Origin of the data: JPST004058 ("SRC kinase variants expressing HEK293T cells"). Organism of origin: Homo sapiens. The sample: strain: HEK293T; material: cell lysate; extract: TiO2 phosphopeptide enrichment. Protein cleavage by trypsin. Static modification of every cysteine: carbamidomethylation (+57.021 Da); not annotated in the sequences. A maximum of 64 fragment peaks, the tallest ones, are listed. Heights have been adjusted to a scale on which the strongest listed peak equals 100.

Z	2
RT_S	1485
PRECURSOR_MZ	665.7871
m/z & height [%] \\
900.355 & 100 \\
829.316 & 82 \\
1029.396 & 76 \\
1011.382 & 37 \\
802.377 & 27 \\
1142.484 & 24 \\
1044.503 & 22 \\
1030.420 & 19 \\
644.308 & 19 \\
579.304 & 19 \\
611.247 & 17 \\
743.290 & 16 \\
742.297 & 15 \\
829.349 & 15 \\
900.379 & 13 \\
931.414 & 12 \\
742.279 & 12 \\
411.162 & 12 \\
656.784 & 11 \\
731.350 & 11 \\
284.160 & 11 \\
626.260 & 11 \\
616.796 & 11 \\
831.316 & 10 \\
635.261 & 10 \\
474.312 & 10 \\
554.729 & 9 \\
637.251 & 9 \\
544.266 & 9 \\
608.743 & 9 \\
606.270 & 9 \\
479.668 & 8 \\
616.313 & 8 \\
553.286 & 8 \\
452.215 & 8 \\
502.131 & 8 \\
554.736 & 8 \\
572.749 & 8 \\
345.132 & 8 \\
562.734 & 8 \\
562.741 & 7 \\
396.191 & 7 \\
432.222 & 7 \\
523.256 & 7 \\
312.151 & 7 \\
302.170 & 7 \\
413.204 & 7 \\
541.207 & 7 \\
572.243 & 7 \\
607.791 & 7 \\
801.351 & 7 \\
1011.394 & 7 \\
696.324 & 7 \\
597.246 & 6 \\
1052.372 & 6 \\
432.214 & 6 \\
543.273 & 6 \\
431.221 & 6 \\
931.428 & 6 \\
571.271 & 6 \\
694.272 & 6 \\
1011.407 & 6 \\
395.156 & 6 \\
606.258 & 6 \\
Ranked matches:
1) TSLEASMEAS[+79.9663]PK	99%
PTMs: phosphorylation on S10
Chemical formula: C51H88N13O24PS
Calculated mass: 1329.5523 Da
Precursor mass error: +5.5 ppm
Matched intensity: 59%
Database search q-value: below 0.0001
Protein's organism: Homo sapiens
Observed mass: 1329.560 Da
Residues the ladder does not order: T1-S2, E8-A9, S10-K12
Marked peaks: {"b3-H2O": 284.16, "b3": 302.17, "y3": 411.16, "b4-H2O": 413.20, "b4": 431.22, "y10-H2O^2": 562.74, "b6-H2O": 571.27, "y11-H2O^2": 606.26, "y5": 611.25, "precursor-H3PO4^2": 616.80, "y6-H3PO4": 644.31, "precursor-H2O^2": 656.78, "y7-H3PO4": 731.35, "y6": 742.28, "y8-H3PO4": 802.38, "y7": 829.32, "y8": 900.36, "y9-H3PO4": 931.41, "y9-H2O": 1011.38, "y9": 1029.40, "y10-H3PO4": 1044.50, "y10": 1142.48}